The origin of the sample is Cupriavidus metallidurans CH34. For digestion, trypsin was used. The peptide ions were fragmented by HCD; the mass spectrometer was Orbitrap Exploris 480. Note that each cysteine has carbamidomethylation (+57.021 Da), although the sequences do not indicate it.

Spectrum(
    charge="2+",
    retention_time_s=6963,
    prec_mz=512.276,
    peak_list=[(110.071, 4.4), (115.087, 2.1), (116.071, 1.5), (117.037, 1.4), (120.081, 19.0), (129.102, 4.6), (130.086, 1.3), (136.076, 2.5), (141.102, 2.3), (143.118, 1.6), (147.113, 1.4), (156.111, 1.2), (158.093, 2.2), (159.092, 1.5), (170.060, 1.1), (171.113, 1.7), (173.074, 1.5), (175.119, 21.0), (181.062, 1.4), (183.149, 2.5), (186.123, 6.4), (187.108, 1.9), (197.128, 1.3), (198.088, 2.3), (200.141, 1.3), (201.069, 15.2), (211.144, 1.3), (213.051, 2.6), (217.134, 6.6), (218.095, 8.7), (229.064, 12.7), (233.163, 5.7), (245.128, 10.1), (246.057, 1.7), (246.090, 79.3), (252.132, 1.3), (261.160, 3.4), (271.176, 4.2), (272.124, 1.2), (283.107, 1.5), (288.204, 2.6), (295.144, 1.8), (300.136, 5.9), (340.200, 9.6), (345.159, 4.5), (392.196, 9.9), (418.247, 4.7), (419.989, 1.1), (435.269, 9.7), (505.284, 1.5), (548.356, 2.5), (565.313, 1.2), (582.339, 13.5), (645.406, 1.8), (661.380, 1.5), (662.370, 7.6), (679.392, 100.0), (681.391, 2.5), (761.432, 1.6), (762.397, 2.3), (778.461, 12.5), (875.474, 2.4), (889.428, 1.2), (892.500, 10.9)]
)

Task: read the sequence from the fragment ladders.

The precursor, m/z 512.276 with charge state 2+, has neutral mass 1022.537 Da.

The y series is read from the C-terminus and starts from water plus a proton (19.018):
y1 175.119: +156.101 = R
y2 288.204: +113.085 = L/I
y3 435.269: +147.065 = F
y4 582.339: +147.070 = F
y5 679.392: +97.053 = P
y6 778.461: +99.069 = V
y7 892.500: +114.039 = N
From the last y ion to the whole peptide (MH+): 131.04 = M

b series, read from the N-terminus, beginning at a proton (1.007):
b2 246.090: +245.083 = maybe M + N; order not shown
b3 345.159: +99.069 = V

Answer: the peptide is MNVPFFLR, with calculated mass 1022.537 Da. The masses do not tell L from I, so that choice is not read from the ladders.

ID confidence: 99%
Fragment assignments: 679.392 = y5; 246.090 = b2; 175.119 = y1; 120.081 = immonium F; 582.339 = y4; 229.064 = b2-NH3; 778.461 = y6; 892.500 = y7; 245.128 = internal-PF; 392.196 = internal-PFF; 435.269 = y3; 340.200 = y5++; 218.095 = a2; 662.370 = y5-NH3; 217.134 = internal-PF-CO; 233.163 = internal-FL-CO; 418.247 = y3-NH3; 345.159 = b3; 271.176 = y2-NH3; 261.160 = internal-FL; 288.204 = y2; 875.474 = y7-NH3; 158.093 = y1-NH3; 295.144 = internal-FF; 761.432 = y6-NH3; 505.284 = internal-PFFL; 197.128 = internal-VP; 565.313 = y4-NH3